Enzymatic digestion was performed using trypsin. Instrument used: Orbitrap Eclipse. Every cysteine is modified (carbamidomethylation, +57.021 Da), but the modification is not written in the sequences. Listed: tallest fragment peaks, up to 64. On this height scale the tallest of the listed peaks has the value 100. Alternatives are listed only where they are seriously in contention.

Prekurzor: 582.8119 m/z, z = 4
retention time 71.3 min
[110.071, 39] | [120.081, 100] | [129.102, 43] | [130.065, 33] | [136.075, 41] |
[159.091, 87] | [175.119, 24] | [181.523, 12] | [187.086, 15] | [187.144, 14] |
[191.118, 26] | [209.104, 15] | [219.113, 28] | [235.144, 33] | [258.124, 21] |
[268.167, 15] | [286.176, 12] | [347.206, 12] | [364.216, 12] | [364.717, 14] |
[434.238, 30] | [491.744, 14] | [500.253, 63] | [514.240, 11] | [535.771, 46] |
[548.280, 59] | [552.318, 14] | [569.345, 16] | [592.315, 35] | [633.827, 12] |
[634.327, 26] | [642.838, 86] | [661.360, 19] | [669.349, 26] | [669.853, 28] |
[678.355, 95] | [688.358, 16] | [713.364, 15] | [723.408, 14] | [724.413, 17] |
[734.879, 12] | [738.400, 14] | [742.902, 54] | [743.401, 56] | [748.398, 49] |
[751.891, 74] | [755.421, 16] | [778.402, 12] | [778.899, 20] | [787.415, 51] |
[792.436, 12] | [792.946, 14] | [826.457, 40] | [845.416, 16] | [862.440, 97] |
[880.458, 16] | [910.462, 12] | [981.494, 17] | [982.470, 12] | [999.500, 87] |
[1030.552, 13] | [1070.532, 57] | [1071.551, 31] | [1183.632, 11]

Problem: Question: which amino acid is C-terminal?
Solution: Residue: arginine (R).

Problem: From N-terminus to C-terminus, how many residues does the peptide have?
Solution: Number of residues: 21.

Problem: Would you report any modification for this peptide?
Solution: None.

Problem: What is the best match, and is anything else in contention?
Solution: LKQQAWAFATLAHNSLNSATR 99%

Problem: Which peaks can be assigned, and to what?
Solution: 175.12 y1, 347.21 y3, 434.24 y4, 548.28 y5, 661.36 y6, 748.40 y7, 862.44 y8, 999.50 y9, 500.25 y9++, 1070.53 y10, 535.77 y10++, 1183.63 y11, 592.32 y11++, 642.84 y12++, 678.36 y13++, 751.89 y14++, 787.42 y15++, 880.46 y16++, 569.35 b5, 755.42 b6, 826.46 b7, 845.42 y8-NH3, 981.49 y9-H2O, 982.47 y9-NH3, 491.74 y9-NH3++, 633.83 y12-H2O++, 634.33 y12-NH3++, 669.35 y13-H2O++, 778.40 y15-H2O++, 778.90 y15-NH3++, 552.32 b5-NH3, 738.40 b6-NH3, 191.12 int(AF-CO), 209.10 int(AH), 219.11 int(AF), 258.12 int(AW), 268.17 int(ATL-H2O), 286.18 int(ATL), 514.24 int(QQAW), 110.07 Imm-H, 120.08 Imm-F, 159.09 Imm-W, 669.85 y13-H2O++ 13C

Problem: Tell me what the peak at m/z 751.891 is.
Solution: Identity of m/z 751.891: y14++ - the last 14 residues (FATLAHNSLNSATR), charge 2+.

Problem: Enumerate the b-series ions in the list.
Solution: b5, b6 and b7.